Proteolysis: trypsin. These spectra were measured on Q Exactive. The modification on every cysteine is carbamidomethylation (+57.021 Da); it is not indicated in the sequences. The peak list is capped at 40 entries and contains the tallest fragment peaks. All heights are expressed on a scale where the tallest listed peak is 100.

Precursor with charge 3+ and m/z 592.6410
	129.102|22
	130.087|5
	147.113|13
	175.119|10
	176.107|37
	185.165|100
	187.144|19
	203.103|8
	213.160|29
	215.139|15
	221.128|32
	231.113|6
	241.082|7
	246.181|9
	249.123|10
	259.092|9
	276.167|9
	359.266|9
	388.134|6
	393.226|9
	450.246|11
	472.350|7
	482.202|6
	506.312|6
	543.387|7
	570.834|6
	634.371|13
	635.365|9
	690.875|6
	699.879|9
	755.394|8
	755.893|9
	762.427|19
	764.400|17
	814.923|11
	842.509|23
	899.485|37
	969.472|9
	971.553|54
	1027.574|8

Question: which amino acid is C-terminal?
R, that is, arginine.

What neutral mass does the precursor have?
Evaluating 3 × (m/z − 1.00728) gives 1774.901 Da.

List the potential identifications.
FTEEELKHQQLFAR
Confidence in the match: 99%
Next best: none

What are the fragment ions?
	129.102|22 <unknown>
	130.087|5 <unknown>
	147.113|13 <unknown>
	175.119|10 <y1>
	176.107|37 <unknown>
	185.165|100 <unknown>
	187.144|19 <unknown>
	203.103|8 <unknown>
	213.160|29 <unknown>
	215.139|15 <unknown>
	221.128|32 <a2>
	231.113|6 <b2-H2O>
	241.082|7 <unknown>
	246.181|9 <unknown>
	249.123|10 <b2>
	259.092|9 <unknown>
	276.167|9 <unknown>
	359.266|9 <unknown>
	388.134|6 <internal EEE>
	393.226|9 <y3>
	450.246|11 <y7²⁺>
	472.350|7 <unknown>
	482.202|6 <unknown>
	506.312|6 <y4>
	543.387|7 <unknown>
	570.834|6 <y9²⁺>
	634.371|13 <y5>
	635.365|9 <y10²⁺>
	690.875|6 <y11-H2O²⁺>
	699.879|9 <y11²⁺>
	755.394|8 <y12-H2O²⁺>
	755.893|9 <y12-NH3²⁺>
	762.427|19 <y6>
	764.400|17 <y12²⁺>
	814.923|11 <y13²⁺>
	842.509|23 <unknown>
	899.485|37 <y7>
	969.472|9 <unknown>
	971.553|54 <unknown>
	1027.574|8 <y8>

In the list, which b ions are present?
b2.

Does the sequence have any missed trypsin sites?
Yes, 1: after K7.

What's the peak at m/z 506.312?
m/z 506.312 is assigned as y4, that is, the last 4 residues (LFAR), charge 1+.

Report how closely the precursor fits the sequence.
The theoretical value, m/z 592.6407, yields a relative error of +0.5 ppm.